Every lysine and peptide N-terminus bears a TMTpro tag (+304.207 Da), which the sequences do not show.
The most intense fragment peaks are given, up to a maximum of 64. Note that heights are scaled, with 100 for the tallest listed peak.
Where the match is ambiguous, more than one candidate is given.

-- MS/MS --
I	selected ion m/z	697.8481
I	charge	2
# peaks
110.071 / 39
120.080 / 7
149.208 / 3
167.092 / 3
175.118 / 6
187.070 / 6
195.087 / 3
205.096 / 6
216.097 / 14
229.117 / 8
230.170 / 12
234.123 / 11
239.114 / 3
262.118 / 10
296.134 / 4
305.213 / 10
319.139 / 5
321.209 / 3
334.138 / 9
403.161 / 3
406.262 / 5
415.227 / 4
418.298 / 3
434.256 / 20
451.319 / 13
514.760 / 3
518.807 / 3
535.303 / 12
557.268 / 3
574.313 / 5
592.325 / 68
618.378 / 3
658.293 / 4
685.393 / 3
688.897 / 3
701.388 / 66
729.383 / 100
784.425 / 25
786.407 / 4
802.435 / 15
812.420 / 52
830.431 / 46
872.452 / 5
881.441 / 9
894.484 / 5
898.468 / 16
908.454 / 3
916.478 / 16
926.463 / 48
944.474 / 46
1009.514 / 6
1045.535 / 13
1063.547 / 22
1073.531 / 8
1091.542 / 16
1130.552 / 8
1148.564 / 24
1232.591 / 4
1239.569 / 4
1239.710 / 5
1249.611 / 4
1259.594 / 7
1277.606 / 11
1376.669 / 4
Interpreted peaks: 434.26 (b(1)) | 535.30 (b(2)) | 592.33 (b(3)) | 729.38 (b(4)) | 830.43 (b(5)) | 944.47 (b(6)) | 1091.54 (b(7)) | 1148.56 (b(8)) | 1277.61 (b(9)) | 229.12 (y(2)-H2O) | 574.31 (b(3)-H2O) | 812.42 (b(5)-H2O) | 926.46 (b(6)-H2O) | 1073.53 (b(7)-H2O) | 1130.55 (b(8)-H2O) | 1259.59 (b(9)-H2O) | 406.26 (a(1)) | 701.39 (a(4)) | 802.44 (a(5)) | 916.48 (a(6)) | 1063.55 (a(7)) | 1249.61 (a(9)) | 167.09 (int. GH-CO) | 187.07 (int. GE) | 195.09 (int. GH) | 205.10 (int. FG) | 216.10 (int. TN) | 234.12 (int. NF-CO) | 239.11 (int. HT) | 262.12 (int. NF) | 296.13 (int. TGH) | 319.14 (int. NFG) | 334.14 (int. FGE) | 110.07 (immonium H) | 120.08 (immonium F) | 305.21 (whole tag)
Matches:
1. ETGHTNFGEV: high, 99%
PTMs: only the fixed ones
Molecular formula: C54[13C]7H92N14[15N]2O21
Explained intensity: 81%
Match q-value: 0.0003
Protein's organism: Mus musculus
Precursor neutral mass: 1393.682 Da

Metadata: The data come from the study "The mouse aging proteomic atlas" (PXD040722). The sample originates from Mus musculus. Sample conditions: strain: C57BL/6J; genotype: wild type; mixed in run: ages 6, 15, 24 and 30 months. The peptides come from proteins digested with trypsin. Instrument for these spectra: Orbitrap Fusion Lumos.